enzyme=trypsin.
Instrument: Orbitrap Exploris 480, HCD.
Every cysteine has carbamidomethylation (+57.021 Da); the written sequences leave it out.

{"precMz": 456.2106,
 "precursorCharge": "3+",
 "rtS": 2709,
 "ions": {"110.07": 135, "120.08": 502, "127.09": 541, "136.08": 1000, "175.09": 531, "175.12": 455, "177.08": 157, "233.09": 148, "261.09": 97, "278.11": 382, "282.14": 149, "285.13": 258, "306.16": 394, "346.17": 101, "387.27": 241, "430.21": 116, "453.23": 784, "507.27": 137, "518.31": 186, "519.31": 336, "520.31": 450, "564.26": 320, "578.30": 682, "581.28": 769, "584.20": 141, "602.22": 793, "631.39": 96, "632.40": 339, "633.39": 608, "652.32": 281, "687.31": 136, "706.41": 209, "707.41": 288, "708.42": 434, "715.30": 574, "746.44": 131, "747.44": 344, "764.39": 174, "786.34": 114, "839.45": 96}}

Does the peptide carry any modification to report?
No reportable modification.

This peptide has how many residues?
It has 11 residues.

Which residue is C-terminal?
Arginine, R.

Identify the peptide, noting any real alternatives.
FHDSDLAQFMR (very strong)

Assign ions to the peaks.
imm(H) (110.07) | imm(F) (120.08) | y1 (175.12) | b2 (285.13) | y2 (306.16) | y3 (453.23) | y4-NH3 (564.26) | y4 (581.28) | b5-H2O (584.20) | b5 (602.22) | y5 (652.32) | a6 (687.31) | b6 (715.30) | b7 (786.34)

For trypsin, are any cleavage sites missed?
Count: 0.